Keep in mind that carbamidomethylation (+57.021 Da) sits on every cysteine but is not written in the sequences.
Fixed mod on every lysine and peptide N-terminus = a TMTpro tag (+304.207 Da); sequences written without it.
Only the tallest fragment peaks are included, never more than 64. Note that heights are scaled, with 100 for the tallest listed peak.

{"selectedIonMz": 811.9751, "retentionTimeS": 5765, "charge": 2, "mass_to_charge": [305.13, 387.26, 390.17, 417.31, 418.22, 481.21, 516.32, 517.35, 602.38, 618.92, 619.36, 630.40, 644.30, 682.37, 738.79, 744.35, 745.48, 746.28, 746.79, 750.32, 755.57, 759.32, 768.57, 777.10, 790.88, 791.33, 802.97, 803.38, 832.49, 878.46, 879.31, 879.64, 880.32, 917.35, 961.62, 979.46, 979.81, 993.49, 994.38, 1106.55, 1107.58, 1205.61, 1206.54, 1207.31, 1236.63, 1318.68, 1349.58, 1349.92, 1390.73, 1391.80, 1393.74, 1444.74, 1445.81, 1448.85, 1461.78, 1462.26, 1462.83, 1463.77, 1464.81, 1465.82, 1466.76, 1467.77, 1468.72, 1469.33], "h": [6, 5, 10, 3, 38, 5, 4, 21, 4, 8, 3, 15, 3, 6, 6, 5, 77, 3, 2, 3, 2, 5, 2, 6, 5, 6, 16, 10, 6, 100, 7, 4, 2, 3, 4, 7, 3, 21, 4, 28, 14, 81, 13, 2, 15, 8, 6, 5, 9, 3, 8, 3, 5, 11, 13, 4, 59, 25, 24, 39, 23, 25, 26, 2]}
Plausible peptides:
* IVLDSFQEIVR (0.99)
PTMs: only the fixed ones; Elemental formula: C68[13C]7H124N16[15N]2O21; Error: -0.5 ppm; Protein: Diaminopimelate decarboxylase (lysA, A0A291QFJ8); Residues: 158-168; Taxon: Streptomyces formicae; Order not fixed by the main ion series: none
Peak identities:
ion	m/z
y3	387.26
a1	390.17
b1	418.22
y4	516.32
b2	517.35
a3	602.38
b3	630.40
y5	644.30
b4	745.48
b4 13C	746.28
y6	791.33
precursor-H2O++	802.97
b5	832.49
y7	878.46
y7 13C	879.31
b6-H2O	961.62
b6	979.46
y8	993.49
y8 13C	994.38
y9	1106.55
y10	1205.61
y10 13C	1206.54
b8	1236.63
b9	1349.58
b10	1448.85

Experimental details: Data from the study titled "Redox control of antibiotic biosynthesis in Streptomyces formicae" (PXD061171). The sample material stems from Streptomyces formicae. Sample details: material: whole-cell biomass; medium: SFM agar; time: 5 days growth. enzyme=trypsin. These are CID spectra acquired on Orbitrap Eclipse. The fragment scans are low resolution (about ±0.5 m/z).